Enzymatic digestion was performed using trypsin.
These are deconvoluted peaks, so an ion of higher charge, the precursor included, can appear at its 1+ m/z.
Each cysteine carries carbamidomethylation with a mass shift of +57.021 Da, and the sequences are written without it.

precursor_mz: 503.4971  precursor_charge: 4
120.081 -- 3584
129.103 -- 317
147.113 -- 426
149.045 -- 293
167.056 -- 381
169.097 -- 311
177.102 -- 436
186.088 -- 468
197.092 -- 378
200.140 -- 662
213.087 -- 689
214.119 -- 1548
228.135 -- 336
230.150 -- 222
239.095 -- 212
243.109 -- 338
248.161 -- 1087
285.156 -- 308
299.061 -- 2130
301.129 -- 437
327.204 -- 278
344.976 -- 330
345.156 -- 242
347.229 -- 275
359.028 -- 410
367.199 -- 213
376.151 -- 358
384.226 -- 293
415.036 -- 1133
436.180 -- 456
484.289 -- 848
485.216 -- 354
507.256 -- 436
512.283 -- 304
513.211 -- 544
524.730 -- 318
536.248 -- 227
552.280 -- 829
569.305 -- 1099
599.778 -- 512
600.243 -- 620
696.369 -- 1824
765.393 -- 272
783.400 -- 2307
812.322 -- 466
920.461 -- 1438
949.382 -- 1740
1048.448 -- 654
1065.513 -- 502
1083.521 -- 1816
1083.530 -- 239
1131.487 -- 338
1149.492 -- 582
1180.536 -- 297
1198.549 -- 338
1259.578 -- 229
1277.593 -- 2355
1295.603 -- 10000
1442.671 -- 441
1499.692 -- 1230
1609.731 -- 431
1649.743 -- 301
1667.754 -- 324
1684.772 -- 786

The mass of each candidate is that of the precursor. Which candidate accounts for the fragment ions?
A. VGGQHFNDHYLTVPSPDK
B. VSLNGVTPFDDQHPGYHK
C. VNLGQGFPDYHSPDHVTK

C. Series b and y, matched ions: 2 for A, 1 for B and 19 for C.

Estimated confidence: secure, 99%
What each peak is:
imm F 120.08
y1-H2O 129.10
y1 147.11
internal GQ 186.09
b2-NH3 197.09
internal NL-CO 200.14
internal PD 213.09
b2 214.12
internal NL 228.14
y2-H2O 230.15
internal GQG 243.11
y2 248.16
internal NLG 285.16
internal YH 301.13
b3 327.20
y3 347.23
b4-NH3 367.20
internal PDY 376.15
b4 384.23
y4 484.29
internal YHSP 485.22
b5 512.28
internal PDYH 513.21
b6-NH3 552.28
b6 569.31
y10 2+ 599.78
internal PDYHS 600.24
y6 696.37
y7-H2O 765.39
y7 783.40
y8 920.46
y9-H2O 1065.51
y9 1083.52
y10-H2O 1180.54
y10 1198.55
y11-H2O 1277.59
y11 1295.60
y12 1442.67
y13 1499.69
y14-H2O 1609.73
y15-NH3 1667.75
y15 1684.77